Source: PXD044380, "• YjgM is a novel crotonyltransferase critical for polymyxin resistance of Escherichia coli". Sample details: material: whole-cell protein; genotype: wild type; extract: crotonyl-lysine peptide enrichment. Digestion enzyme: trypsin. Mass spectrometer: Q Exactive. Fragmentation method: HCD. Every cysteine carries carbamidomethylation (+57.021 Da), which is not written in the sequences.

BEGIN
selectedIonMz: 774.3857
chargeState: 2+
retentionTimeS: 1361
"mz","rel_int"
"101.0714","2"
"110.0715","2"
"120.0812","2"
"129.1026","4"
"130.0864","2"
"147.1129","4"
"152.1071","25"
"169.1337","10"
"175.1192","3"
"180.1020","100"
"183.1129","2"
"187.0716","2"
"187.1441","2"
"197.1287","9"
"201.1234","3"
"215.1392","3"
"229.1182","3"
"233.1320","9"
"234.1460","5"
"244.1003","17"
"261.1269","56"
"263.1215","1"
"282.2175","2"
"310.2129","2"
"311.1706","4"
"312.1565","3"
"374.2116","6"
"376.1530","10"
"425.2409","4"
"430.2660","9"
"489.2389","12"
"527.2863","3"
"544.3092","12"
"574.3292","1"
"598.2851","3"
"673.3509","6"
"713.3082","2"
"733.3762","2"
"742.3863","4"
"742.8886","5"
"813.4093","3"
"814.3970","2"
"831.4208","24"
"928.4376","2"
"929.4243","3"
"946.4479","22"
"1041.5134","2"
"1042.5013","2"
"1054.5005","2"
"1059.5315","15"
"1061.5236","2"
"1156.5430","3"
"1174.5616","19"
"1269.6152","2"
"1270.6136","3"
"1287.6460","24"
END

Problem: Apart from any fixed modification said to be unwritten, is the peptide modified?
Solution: Yep: oxidation on M2 and crotonylation on K11.

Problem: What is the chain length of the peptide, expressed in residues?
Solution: Length: 13 residues.

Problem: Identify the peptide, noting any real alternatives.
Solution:
1. IM(ox)IDLDGTENK(cr)SK - 0.99

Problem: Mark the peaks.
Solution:
b2 261.1269
y7 831.4208
y11 1287.6460
y8 946.4479
y10 1174.5616
y9 1059.5315
b4 489.2389
y4 544.3092
int M(ox)ID 376.1530
y3 430.2660
a2 233.1320
b2-64 197.1287
b3 374.2116
y5 673.3509
y2 234.1460
precursor-64(2+)+i 742.8886
y1-18 129.1026
b4-64 425.2409
int NK(cr) 311.1706
y1 147.1129
precursor-64(2+) 742.3863
int ID 229.1182
int ID-28 201.1234
y4-17 527.2863
y10-18 1156.5430
y8-17 929.4243
y7-18 813.4093
y11-17 1270.6136
y8-18 928.4376
y7-17 814.3970
y9-18 1041.5134
y1-17 130.0864
y9-17 1042.5013
b3-64 310.2129
b10-64 1054.5005

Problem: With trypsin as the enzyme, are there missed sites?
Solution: No missed cleavages.

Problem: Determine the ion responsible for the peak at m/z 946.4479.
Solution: The peak at m/z 946.4479 is assigned to y8, which represents the last 8 residues (DGTENKSK), charge 1+.

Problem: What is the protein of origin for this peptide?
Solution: Enolase (eno, P0A6Q1), residues 93 to 105.

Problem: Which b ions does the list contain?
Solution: b2, b3 and b4.